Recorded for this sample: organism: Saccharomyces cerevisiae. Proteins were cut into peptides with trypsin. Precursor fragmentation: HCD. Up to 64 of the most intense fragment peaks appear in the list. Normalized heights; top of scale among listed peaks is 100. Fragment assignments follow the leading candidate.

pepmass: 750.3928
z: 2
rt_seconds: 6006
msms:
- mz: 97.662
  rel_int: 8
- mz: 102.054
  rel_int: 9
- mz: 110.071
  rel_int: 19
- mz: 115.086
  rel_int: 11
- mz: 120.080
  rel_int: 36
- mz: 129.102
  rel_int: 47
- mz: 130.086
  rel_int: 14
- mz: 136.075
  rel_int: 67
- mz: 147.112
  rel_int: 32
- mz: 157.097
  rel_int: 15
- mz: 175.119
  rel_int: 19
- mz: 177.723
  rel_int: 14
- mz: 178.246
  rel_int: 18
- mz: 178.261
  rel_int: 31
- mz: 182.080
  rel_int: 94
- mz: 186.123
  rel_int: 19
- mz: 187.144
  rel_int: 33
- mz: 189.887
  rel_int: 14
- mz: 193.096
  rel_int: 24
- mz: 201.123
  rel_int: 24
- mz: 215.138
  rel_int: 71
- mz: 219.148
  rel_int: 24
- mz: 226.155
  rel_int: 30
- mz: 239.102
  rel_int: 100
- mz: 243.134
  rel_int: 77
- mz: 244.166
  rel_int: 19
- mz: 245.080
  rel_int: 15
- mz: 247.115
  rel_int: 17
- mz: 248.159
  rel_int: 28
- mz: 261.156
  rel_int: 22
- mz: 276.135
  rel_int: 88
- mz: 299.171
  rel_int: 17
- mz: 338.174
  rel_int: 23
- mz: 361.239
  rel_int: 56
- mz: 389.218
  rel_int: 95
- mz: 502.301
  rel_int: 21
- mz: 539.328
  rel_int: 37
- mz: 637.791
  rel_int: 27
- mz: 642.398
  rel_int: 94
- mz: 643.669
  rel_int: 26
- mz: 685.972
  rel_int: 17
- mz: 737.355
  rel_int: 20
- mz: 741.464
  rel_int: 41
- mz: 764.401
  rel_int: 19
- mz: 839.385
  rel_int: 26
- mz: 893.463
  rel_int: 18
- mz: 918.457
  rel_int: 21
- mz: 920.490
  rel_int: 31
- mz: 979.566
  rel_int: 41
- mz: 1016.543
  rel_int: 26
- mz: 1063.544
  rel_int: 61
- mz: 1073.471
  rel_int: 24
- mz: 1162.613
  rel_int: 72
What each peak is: 102.054: imm. E; 120.080: imm. F; 136.075: imm. Y; 182.080: y1; 215.138: a2; 239.102: y2; 243.134: b2; 338.174: y3; 642.398: int(PKFIGV); 979.566: y9; 1063.544: b9; 1162.613: b10
Best hit: LEYDPKFIGVVGY
ID confidence: firm
Formula: C73H106N14O20
Calculated monoisotopic mass: 1498.7708 Da
Precursor mass error: +0.2 ppm
Intensity explained: 40%
Bonds covered: 6 of 12
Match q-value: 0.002
Precursor neutral mass: 1498.771 Da